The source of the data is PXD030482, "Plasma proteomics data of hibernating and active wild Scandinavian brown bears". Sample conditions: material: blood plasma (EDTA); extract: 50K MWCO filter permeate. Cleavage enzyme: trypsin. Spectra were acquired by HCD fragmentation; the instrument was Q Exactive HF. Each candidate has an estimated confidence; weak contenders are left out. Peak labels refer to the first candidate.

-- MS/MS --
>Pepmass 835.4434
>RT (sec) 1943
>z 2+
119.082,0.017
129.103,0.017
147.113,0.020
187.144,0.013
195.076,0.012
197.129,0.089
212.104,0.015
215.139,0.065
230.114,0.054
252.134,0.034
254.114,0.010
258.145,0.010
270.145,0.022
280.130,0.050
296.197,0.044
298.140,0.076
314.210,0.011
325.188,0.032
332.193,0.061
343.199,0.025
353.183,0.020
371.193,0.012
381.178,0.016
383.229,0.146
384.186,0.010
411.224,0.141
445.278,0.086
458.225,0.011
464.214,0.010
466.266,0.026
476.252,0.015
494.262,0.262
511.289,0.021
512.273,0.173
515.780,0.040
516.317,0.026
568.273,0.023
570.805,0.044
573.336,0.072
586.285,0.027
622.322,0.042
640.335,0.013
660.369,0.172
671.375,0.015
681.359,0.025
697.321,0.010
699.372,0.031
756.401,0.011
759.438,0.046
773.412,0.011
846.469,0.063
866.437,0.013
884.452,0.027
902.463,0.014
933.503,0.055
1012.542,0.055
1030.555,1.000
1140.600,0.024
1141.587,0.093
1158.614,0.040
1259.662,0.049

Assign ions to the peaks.
147.11 -> y1 +K; 332.19 -> y3 +GQ; 445.28 -> y4 +L; 516.32 -> y5 +A; 573.34 -> y6 +G; 660.37 -> y7 +S; 759.44 -> y8 +V; 846.47 -> y9 +S; 933.50 -> y10 +S; 1030.56 -> y11 +P; 515.78 -> y11 2+; 1158.61 -> y12 +Q; 1259.66 -> y13 +T; 298.14 -> b3 +[Gln->pyro-Glu]-QSV; 411.22 -> b4 +L; 512.27 -> b5 +T; 640.34 -> b6 +Q; 129.10 -> y1-H2O; 258.15 -> y2-NH3; 1012.54 -> y11-H2O; 1140.60 -> y12-H2O; 1141.59 -> y12-NH3; 570.81 -> y12-H2O 2+; 280.13 -> b3-H2O; 494.26 -> b5-H2O; 622.32 -> b6-H2O; 270.15 -> a3; 383.23 -> a4; 187.14 -> int. LT-CO; 197.13 -> int. LT-H2O; 212.10 -> int. TQ-H2O; 215.14 -> int. LT; 230.11 -> int. TQ; 296.20 -> int. VLT-H2O; 314.21 -> int. VLT; 325.19 -> int. LTQ-H2O; 343.20 -> int. LTQ; 371.19 -> int. PSSV; 458.23 -> int. PSSVS

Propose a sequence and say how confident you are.
[Gln->pyro-Glu]-QSVLTQPSSVSGALGQK (0.99)

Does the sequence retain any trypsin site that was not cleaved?
No site was missed.